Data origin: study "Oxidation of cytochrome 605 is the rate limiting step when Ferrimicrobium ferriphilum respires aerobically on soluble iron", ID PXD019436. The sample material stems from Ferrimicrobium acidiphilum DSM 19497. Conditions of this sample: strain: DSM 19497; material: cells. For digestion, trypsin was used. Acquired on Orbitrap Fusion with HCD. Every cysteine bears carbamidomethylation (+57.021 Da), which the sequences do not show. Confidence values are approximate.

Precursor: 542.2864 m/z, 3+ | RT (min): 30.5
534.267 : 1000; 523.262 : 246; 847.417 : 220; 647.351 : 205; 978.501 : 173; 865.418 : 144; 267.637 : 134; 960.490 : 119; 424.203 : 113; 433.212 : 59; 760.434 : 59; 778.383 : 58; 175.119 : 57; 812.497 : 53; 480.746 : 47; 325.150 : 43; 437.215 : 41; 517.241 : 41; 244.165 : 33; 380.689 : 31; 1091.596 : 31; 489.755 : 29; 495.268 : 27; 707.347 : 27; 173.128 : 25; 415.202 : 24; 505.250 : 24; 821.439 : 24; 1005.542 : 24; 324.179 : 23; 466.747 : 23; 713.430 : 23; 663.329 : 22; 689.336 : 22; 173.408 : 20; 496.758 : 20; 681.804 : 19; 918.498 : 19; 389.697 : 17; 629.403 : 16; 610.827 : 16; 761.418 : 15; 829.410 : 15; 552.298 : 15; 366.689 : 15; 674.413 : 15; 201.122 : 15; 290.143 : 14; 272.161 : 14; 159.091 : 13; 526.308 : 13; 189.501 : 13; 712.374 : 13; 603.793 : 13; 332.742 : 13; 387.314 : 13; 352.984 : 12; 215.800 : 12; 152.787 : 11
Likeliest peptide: GHTQVPSASLIPFDR
P(correct): 0.99
Modifications: none
Elemental formula: C72H113N21O22
Calculated mass: 1623.8369 Da
Share of listed intensity explained: 79%
Measured neutral mass: 1623.837 Da
Residues whose order the peaks leave open: G1-V5
Peak labels:
int SL-CO: 173.128
y1: 175.119
int SL: 201.122
y4(2+): 267.637
int ASL: 272.161
y2: 290.143
y5(2+): 324.179
b8-H2O(2+): 380.689
b8(2+): 389.697
b9-H2O(2+): 424.203
b9(2+): 433.212
y3: 437.215
b10-H2O(2+): 480.746
b10(2+): 489.755
a5: 495.268
b5-H2O: 505.250
y4-NH3: 517.241
b5: 523.262
y4: 534.267
y5: 647.351
b7-H2O: 689.336
b7: 707.347
y6: 760.434
b8: 778.383
b9: 865.418
y8: 918.498
b10-H2O: 960.490
b10: 978.501
y9: 1005.542
b11: 1091.596